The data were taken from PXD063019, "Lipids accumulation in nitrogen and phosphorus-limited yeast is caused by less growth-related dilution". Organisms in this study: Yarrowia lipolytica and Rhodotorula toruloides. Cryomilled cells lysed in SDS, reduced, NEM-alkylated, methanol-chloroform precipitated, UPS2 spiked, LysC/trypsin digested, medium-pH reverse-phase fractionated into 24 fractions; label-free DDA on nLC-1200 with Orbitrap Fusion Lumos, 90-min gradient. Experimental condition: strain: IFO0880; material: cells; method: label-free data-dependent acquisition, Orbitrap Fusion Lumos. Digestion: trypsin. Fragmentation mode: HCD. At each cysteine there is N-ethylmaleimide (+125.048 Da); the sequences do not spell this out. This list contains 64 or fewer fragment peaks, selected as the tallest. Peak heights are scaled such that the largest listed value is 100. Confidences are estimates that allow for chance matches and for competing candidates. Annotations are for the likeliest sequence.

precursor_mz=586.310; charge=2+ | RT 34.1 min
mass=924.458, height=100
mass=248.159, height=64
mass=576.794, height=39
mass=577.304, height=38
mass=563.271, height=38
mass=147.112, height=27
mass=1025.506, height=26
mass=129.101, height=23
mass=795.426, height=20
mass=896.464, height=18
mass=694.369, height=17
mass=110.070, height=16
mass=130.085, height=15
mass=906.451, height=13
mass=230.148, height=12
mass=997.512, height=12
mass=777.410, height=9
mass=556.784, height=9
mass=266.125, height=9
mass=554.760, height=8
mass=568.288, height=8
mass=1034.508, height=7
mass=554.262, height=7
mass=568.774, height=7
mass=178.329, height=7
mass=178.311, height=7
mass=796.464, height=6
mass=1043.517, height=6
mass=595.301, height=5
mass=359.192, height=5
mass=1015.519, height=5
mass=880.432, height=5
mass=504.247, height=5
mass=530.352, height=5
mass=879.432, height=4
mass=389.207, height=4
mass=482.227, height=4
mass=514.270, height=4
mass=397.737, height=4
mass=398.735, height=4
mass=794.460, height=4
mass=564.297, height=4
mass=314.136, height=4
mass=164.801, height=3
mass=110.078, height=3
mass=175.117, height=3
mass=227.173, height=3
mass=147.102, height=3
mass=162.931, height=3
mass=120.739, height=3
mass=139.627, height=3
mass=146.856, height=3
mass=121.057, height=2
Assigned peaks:
y1 +K	147.112
y2 +T	248.159
y8	1015.519
b4	595.301
b5 +V	694.369
b6 +T	795.426
b7 +E	924.458
b8 +T	1025.506
y1-H2O	129.101
y1-NH3	130.085
y2-H2O	230.148
y3-H2O	359.192
y8-H2O	997.512
b6-H2O	777.410
b6-H2O²⁺	389.207
b7-H2O	906.451
b8-H2O²⁺	504.247
a7	896.464
parent-H2O²⁺	577.304
Likeliest peptide: RPCIVTETK
Probability correct: 0.99
Explained intensity: 63%; Bond coverage: 6 of 8; Stretches of unproven order: P2-I4